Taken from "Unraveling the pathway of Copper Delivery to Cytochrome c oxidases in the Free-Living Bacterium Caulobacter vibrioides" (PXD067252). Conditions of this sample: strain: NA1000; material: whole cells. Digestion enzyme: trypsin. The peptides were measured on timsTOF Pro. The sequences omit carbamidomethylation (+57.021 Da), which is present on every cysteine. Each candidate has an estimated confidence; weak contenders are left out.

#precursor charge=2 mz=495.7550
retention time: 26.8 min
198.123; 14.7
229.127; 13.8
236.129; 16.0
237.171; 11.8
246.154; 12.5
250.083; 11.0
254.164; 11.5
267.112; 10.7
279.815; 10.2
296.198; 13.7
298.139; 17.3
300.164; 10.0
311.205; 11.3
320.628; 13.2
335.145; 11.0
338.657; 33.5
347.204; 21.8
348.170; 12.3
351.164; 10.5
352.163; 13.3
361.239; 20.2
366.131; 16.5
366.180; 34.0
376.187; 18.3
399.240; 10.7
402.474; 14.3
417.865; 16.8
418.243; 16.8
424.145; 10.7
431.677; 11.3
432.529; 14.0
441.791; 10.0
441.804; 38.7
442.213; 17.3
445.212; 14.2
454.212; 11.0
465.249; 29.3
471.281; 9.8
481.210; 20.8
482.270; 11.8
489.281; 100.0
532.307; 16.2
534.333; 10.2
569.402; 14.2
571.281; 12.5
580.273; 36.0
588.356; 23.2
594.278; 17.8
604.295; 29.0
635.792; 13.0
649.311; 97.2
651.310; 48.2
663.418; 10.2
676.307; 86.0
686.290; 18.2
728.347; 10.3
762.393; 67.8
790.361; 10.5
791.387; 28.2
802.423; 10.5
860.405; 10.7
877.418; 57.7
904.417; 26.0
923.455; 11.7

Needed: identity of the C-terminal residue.
Residue: arginine (R).

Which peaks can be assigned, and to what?
- y2, 246.154
- y3, 347.204
- y4, 418.243
- y5, 489.281
- y6, 649.311
- y7, 762.393
- y8, 877.418
- y2-17, 229.127
- y8-17, 860.405

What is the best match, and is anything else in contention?
1. LDLCAATAR (confident)

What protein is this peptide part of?
AraC-family transcriptional regulator (CCNA_02611, A0A0H3CCK2), residues 206 to 214.